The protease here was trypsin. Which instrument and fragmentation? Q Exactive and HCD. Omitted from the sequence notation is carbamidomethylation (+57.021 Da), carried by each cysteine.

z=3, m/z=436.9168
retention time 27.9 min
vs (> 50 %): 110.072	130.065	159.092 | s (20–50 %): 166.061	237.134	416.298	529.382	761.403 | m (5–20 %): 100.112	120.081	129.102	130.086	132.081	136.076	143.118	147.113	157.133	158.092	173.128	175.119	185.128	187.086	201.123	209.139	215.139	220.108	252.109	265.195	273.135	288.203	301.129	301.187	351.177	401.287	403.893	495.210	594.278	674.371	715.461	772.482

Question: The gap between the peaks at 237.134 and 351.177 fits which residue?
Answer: The gap comes to 114.043. The residue that fits is asparagine (N), residue mass 114.043.

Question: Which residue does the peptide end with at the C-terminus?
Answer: Lysine [K].

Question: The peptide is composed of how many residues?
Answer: Residues: 10.

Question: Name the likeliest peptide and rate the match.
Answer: VHNWGWLLRK 99%

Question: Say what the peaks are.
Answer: 159.092: imm(W) | 110.072: imm(H) | 529.382: y4 | 416.298: y3 | 237.134: b2 | 129.102: y1-H2O | 403.893: y9(3+) | 252.109: internal HN | 147.113: y1 | 273.135: internal NW-CO | 594.278: b5 | 772.482: y6 | 265.195: y4(2+) | 351.177: b3 | 715.461: y5 | 130.086: y1-NH3 | 209.139: a2 | 301.129: internal NW | 495.210: internal HNWG